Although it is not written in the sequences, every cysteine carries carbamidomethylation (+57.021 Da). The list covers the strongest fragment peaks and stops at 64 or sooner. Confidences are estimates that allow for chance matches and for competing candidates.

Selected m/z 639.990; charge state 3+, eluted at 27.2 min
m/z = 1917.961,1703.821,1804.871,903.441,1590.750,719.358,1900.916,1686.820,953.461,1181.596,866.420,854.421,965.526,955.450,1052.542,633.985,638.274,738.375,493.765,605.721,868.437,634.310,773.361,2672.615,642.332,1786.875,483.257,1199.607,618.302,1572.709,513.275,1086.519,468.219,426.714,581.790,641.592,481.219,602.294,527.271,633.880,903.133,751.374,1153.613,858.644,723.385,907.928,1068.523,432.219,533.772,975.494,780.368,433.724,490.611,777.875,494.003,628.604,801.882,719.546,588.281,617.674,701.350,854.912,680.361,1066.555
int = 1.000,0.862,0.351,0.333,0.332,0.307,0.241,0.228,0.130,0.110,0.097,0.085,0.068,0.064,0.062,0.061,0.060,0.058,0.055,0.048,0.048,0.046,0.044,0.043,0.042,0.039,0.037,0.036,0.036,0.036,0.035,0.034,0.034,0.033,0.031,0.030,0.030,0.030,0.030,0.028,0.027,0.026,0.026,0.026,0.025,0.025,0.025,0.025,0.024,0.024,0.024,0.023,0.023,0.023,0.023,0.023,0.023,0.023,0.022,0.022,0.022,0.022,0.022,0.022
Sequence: ITIDGHTNLSFTEDVQK
Estimated confidence: secure
Molecular formula: C83H132N22O30
Calculated mass: 1916.9480 Da
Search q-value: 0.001
Measured neutral mass: 1916.948 Da
Stretches of unproven order: D4-T7, E13-K17
Interpreted peaks: 618.302 (y5) | 719.358 (y6) | 866.420 (y7) | 433.724 (y7++) | 953.461 (y8) | 1066.555 (y9) | 533.772 (y9++) | 1590.750 (y14) | 1703.821 (y15) | 1804.871 (y16) | 602.294 (y16+++) | 738.375 (b7) | 426.714 (b8++) | 483.257 (b9++) | 1052.542 (b10) | 1199.607 (b11) | 701.350 (y6-H2O) | 468.219 (y8-H2O++) | 581.790 (y10-H2O++) | 1572.709 (y14-H2O) | 1686.820 (y15-NH3) | 1786.875 (y16-H2O) | 1181.596 (b11-H2O) | 633.985 (p-H2O+++) | 634.310 (p-NH3+++) | 1917.961 (p)

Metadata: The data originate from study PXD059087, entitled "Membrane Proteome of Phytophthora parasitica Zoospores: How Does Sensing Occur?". The sample was prepared from Phytophthora nicotianae. Flagella and cell bodies separated, membrane proteins enriched (Mem-PER kit), SDS-PAGE gel bands trypsin-digested, C18 desalted; nanoElute C18 Aurora column, timsTOF Pro, positive DDA-PASEF, PEAKS label-free quantification. Sample conditions: material: zoospore cell body membrane fraction; time: zoospore stage; medium: V8 liquid medium, then 2% water agar for 7 days, zoospores released in water; extract: membrane-enriched (Mem-PER), SDS-PAGE gel band in-gel tryptic digest. The peptides come from proteins digested with trypsin. Instrument: timsTOF Pro.